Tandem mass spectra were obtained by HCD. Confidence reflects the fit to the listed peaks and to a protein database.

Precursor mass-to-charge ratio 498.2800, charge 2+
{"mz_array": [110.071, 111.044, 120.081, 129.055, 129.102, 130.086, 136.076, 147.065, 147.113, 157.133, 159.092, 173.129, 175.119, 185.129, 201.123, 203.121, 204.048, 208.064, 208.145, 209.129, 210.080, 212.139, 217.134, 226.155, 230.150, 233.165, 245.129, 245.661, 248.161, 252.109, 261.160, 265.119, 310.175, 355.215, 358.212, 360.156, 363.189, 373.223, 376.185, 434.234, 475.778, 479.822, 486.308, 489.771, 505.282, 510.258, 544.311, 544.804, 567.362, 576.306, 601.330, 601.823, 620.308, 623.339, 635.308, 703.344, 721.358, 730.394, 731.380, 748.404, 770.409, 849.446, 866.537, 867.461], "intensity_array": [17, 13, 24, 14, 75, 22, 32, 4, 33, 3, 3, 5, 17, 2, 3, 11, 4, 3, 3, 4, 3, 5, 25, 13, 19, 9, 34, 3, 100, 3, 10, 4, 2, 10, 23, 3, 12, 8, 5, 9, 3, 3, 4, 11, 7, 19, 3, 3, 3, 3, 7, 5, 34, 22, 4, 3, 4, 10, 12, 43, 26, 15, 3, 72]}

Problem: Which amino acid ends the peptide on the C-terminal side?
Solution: Residue: lysine (K).

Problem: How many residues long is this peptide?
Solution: A total of 8 residues.

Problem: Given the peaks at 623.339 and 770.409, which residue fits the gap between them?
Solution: The two peaks differ by 147.070; this matches phenylalanine (F), residue mass 147.068.

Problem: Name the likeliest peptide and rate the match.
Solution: KPFLFDTK - high

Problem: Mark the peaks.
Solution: 120.08 is immonium F | 129.10 is y1-18 | 130.09 is y1-17 | 147.11 is y1 | 208.15 is b2-18 | 209.13 is b2-17 | 217.13 is internal-PF-28 | 226.16 is b2 | 230.15 is y2-18 | 233.17 is internal-FL-28 | 245.13 is internal-PF | 248.16 is y2 | 261.16 is internal-FL | 355.22 is b3-18 | 358.21 is internal-PFL | 363.19 is y3 | 373.22 is b3 | 376.19 is internal-LFD | 434.23 is y7^2 | 486.31 is b4 | 489.77 is precursor-17^2 | 505.28 is internal-PFLF | 510.26 is y4 | 620.31 is internal-PFLFD | 623.34 is y5 | 721.36 is internal-PFLFDT | 730.39 is b6-18 | 731.38 is b6-17 | 748.40 is b6 | 770.41 is y6 | 849.45 is b7 | 867.46 is y7

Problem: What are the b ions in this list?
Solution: b2, b3, b4, b6 and b7.